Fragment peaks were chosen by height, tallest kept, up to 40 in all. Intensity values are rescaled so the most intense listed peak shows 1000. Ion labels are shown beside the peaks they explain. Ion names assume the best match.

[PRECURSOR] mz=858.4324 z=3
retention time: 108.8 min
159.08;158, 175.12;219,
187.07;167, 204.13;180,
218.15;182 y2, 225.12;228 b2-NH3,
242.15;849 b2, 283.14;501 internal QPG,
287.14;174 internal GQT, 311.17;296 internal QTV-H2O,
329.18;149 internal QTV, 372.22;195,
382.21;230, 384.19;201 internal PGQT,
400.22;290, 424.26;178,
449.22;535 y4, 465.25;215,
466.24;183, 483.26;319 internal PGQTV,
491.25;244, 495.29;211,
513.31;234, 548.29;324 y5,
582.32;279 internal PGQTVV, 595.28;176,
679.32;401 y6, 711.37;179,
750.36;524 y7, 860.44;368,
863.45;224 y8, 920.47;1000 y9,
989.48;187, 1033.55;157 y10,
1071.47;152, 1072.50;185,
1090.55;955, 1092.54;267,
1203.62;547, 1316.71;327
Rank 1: LQPGQTVVEATSGNTGIGLAMVC[Carbamidomethyl]AAK [90%]
Monoisotopic mass: 2572.2989 Da
Error: -9.1 ppm
Intensity explained: 51%
Precursor neutral mass: 2572.275 Da
Stretches of unproven order: L1-Q2, P3-G16, C23-A24, A25-K26

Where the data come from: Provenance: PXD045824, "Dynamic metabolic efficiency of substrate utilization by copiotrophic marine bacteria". Species in the dataset: Alteromonas macleodii and Ruegeria pomeroyi DSS-3. Enzymatic digestion was performed using trypsin. Acquired on Orbitrap Fusion.